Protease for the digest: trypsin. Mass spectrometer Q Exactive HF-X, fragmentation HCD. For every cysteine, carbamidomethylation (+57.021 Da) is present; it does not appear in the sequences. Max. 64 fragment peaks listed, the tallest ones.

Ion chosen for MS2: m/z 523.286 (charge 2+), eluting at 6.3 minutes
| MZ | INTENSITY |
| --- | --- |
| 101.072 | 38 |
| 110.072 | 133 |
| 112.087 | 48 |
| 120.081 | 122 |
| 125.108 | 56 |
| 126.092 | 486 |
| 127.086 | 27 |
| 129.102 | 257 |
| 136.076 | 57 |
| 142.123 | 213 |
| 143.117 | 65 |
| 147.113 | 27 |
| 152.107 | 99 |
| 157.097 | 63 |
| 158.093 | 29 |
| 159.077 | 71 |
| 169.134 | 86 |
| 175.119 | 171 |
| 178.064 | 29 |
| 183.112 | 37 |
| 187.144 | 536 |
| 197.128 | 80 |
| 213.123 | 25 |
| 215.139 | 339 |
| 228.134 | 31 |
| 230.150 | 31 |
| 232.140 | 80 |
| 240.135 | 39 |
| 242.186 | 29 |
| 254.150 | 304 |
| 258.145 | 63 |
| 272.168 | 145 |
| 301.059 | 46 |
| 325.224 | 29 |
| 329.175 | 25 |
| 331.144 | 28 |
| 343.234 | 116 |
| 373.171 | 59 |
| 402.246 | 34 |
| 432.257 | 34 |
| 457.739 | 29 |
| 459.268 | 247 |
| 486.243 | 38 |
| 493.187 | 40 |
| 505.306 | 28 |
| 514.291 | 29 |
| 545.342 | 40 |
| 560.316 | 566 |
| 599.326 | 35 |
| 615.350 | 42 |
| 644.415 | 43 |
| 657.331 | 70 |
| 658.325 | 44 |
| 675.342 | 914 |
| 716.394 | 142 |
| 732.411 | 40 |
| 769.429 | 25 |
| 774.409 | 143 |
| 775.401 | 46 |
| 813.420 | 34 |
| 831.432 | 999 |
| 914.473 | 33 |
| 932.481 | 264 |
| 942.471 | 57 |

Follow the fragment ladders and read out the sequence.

Taking the precursor at m/z 523.286 with its charge of 2+, we get a neutral mass of 1044.557 Da.

We read the y series from the C-terminus, starting from water plus a proton (19.018):
y1 175.119: +156.101 = R
y2 232.140: +57.021 = G
y? 402.246: +170.106 = possibly A + V, or G + L/I (order not shown)
y? 459.268: +57.022 = G
y? 560.316: +101.048 = T
y? 675.342: +115.026 = D
y? 774.409: +99.067 = V
y? 831.432: +57.023 = G
y? 932.481: +101.049 = T
Taking the last y ion from MH+ leaves 113.08 = L/I

What the steps support is LTGVDTG[gap 170.106]GR; they leave the rest open. L stands for leucine or isoleucine, which have the same mass.

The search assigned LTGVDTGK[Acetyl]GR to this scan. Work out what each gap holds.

170.106 Da is K[Acetyl], whose residues add up to 170.106.
Its calculated mass is 1044.556 Da, and the precursor gives 1044.557.

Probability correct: 99%
Ions assigned:
831.43: y8
675.34: y6
560.32: y5
187.14: a2
126.09: immonium K(ac)-NH3
215.14: b2
254.15: b3-H2O
932.48: y9
129.10: internal GV-CO
459.27: y4
175.12: y1
774.41: y7
197.13: b2-H2O
232.14: y2
159.08: internal TG
657.33: y6-H2O
143.12: immonium K(ac)
157.10: internal GV
258.15: internal TGV
373.17: internal TGVD
112.09: immonium R-NH3
240.14: internal TGV-H2O
813.42: y8-H2O
402.25: y3
914.47: y9-H2O
228.13: internal GK[Acetyl]
457.74: y9-H2O(2+)
158.09: y1-NH3